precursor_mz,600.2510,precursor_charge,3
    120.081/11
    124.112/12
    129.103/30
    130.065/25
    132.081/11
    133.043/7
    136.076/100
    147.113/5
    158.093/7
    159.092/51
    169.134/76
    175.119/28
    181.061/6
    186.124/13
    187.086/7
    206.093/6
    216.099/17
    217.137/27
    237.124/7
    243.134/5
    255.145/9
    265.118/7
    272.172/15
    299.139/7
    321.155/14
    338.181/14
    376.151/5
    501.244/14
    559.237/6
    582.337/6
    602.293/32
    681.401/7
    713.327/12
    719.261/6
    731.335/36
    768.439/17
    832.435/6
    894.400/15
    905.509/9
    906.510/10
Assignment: GKEEDC[Carbamidomethyl]WYETYYR
Certainty: secure, 99%
Chemical formula: C80H107N19O27S
Monoisotopic mass: 1797.7305 Da
Error: +0.4 ppm
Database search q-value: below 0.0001
From protein: Conjugal transfer protein (PMIP19, B1VJ58)
Residues: 120-132
Species: Proteus mirabilis
Ion assignments:
y(1)+	175.119
y(2)+	338.181
y(3)+	501.244
y(4)+	602.293
y(5)+	731.335
y(6)+	894.400
b(2)+	186.124
b(5)+	559.237
b(6)+	719.261
y(1)-NH3+	158.093
y(2)-NH3+	321.155
y(5)-H2O+	713.327
int. TY-CO	237.124
int. TY	265.118
imm(C(cam))	133.043
imm(Y)	136.076
imm(W)	159.092

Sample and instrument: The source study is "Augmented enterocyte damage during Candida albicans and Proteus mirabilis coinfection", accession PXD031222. Species listed for the study: Candida albicans and Proteus mirabilis HI4320. Sample details: strain: HI4320; medium: KBM cell culture medium; treatment: none (unconditioned medium); time: 5 h. The protease used was trypsin. For these measurements the instrument was Q Exactive HF.